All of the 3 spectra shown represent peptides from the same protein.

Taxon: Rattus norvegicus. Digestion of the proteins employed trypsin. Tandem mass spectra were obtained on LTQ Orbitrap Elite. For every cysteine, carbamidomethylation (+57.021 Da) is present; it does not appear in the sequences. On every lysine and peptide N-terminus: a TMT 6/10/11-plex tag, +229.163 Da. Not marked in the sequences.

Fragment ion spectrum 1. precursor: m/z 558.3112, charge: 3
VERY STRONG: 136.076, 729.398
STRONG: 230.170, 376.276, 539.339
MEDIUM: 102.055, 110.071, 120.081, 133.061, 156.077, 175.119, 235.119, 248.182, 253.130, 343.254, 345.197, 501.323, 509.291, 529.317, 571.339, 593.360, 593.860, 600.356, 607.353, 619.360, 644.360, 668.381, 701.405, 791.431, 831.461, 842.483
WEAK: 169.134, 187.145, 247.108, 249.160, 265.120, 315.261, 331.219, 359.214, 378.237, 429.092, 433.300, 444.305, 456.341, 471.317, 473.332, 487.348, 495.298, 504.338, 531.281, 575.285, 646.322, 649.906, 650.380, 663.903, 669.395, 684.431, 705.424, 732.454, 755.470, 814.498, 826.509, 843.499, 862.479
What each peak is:
ion	m/z
y1 +K	376.276
y2 +Y	539.339
y3 +E	668.381
b1 +E	359.214
b3 +GL	529.317
b4 +A	600.356
b5 +E	729.398
b6 +L	842.483
a1	331.219
a3	501.323
a5	701.405
immonium E	102.055
immonium Y	136.076
intact tag	230.170
Possible peptides:
- EGLAELYEYK (99%)

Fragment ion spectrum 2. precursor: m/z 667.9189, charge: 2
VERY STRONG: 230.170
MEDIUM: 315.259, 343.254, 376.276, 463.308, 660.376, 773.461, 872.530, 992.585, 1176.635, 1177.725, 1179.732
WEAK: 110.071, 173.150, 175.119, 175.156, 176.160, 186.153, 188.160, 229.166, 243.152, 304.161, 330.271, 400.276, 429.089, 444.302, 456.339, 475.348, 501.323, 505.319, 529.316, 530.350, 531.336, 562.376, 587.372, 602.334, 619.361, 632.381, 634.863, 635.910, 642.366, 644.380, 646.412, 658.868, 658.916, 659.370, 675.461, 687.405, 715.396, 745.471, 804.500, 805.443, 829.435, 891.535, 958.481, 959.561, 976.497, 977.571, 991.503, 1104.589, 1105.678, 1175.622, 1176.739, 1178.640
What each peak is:
ion	m/z
y1 +K	376.276
y2 +S	463.308
y3 +V	562.376
y4 +L	675.461
y5 +E	804.500
y6 +S	891.535
y7 +T	992.585
b1 +I	343.254
b2 +T	444.302
b3 +S	531.336
b4 +E	660.376
b5 +L	773.461
b6 +V	872.530
b7 +S	959.561
b4-H2O	642.366
a1	315.259
a4	632.381
a5	745.471
precursor-H2O²⁺	658.916
intact tag	230.170
Possible peptides:
- ITSELVSK (99%)

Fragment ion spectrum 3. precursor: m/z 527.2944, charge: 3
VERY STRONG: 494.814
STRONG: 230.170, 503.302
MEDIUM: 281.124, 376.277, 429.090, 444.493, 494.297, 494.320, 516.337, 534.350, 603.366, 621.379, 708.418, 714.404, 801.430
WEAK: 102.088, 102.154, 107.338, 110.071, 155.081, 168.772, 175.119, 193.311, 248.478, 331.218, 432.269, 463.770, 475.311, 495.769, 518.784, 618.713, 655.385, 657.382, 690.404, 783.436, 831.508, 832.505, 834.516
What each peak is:
ion	m/z
y1 +K	376.277
y3 +GT	534.350
y4 +S	621.379
y5 +S	708.418
b1 +T	331.218
b2 +T	432.269
b3 +A	503.302
b5 +PG	657.382
b6 +G	714.404
b7 +S	801.430
y3-H2O	516.337
y4-H2O	603.366
y5-H2O	690.404
b7-H2O	783.436
a3	475.311
intact tag	230.170
Possible peptides:
- TTAPGGSASSGTK (99%)

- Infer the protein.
  Cytoskeleton-associated protein 5 (Ckap5, A0A8I6ALB1).